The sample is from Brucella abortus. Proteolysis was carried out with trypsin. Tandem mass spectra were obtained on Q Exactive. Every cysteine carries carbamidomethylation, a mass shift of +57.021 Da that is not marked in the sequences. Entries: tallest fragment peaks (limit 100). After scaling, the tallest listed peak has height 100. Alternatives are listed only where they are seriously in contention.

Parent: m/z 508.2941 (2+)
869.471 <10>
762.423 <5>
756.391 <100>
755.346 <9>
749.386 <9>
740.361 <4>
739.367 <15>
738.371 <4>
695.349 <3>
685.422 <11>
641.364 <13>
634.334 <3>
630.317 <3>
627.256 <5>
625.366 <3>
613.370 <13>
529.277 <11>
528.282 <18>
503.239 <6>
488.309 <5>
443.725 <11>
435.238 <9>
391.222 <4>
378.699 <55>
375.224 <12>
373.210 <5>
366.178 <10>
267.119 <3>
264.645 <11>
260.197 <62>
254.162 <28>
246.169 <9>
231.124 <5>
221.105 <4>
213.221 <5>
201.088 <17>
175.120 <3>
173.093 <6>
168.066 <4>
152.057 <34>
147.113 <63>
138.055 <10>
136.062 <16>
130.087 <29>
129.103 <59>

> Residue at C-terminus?
Lysine, K.

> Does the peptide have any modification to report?
No modification to report.

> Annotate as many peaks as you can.
y1: 147.113
y2: 260.197
y3: 375.224
y4: 488.309
y5: 625.366
y6: 762.423
b2: 254.162
b3: 391.222
b4: 528.282
b4++: 264.645
b5: 641.364
b6: 756.391
b6++: 378.699
b7: 869.471
b7++: 435.238
y1-H2O: 129.103
y1-NH3: 130.087
b3-H2O: 373.210
b6-H2O: 738.371
b6-NH3: 739.367
a5: 613.370
internal-HID: 366.178
internal-HHID: 503.239

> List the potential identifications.
RPHHIDLK [confident]